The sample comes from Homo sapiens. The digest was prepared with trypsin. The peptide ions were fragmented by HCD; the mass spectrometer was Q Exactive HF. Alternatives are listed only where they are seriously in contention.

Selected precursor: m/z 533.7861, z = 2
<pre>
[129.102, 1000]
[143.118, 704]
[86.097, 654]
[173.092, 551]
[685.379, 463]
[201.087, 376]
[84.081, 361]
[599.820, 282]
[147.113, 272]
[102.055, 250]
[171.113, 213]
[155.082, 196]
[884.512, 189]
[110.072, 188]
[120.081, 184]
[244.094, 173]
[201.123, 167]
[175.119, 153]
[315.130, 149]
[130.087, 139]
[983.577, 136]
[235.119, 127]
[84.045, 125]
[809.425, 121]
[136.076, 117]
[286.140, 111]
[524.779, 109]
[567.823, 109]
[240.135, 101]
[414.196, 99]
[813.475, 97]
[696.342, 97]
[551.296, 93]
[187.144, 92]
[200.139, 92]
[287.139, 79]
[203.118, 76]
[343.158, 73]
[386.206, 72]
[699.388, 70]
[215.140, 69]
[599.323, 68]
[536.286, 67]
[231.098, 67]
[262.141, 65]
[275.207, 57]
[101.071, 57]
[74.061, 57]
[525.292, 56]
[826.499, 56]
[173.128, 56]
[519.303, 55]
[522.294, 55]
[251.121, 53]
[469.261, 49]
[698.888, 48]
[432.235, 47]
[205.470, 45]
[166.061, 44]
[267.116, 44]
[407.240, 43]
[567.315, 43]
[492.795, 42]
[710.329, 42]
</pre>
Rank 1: EKLC[Propionamide]FLDK, medium
Neutral mass: 1065.558 Da
Assignments: 129.10 y1-H2O, 86.10 immonium L/I, 84.08 immonium K-NH3, 147.11 y1, 102.06 a1, 120.08 immonium F, 130.09 y1-NH3, 84.05 immonium E-H2O, 809.43 y6, 524.78 p-H2O++, 240.14 b2-H2O, 696.34 y5, 262.14 y2, 522.29 y4, 469.26 y7++